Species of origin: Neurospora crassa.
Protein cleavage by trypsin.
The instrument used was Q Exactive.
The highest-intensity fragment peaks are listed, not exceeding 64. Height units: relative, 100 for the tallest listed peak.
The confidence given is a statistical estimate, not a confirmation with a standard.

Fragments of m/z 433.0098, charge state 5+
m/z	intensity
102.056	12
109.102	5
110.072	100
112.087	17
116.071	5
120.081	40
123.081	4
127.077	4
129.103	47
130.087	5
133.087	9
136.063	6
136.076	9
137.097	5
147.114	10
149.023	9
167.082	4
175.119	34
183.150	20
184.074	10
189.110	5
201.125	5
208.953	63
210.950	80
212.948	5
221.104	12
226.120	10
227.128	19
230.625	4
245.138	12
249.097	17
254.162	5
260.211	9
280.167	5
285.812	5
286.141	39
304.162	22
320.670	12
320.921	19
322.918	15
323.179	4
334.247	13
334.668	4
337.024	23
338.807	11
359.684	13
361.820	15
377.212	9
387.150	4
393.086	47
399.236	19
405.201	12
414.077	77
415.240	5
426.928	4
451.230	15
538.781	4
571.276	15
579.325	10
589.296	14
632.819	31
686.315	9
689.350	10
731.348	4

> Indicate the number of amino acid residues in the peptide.
17 residues.

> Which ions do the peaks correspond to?
* 175.119 = y1 +R
* 304.162 = y2 +E
* 451.230 = y3 +F
* 226.120 = y3++
* 579.325 = y4 +K
* 538.781 = y8++
* 589.296 = y9++ +T
* 632.819 = y10++ +S
* 249.097 = b2-H2O
* 405.201 = b3-H2O
* 102.056 = a1
* 110.072 = Imm-H
* 112.087 = Imm-R-NH3
* 120.081 = Imm-F

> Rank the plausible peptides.
EHRPS(+79.97)PISTERPDKFER [secure]

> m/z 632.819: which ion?
m/z 632.819, ion y10++, the last 10 residues (STERPDKFER), charge 2+.

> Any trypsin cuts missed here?
Yes, 1: after K14.

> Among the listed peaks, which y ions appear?
y1, y2, y3, y4, y8, y9 and y10.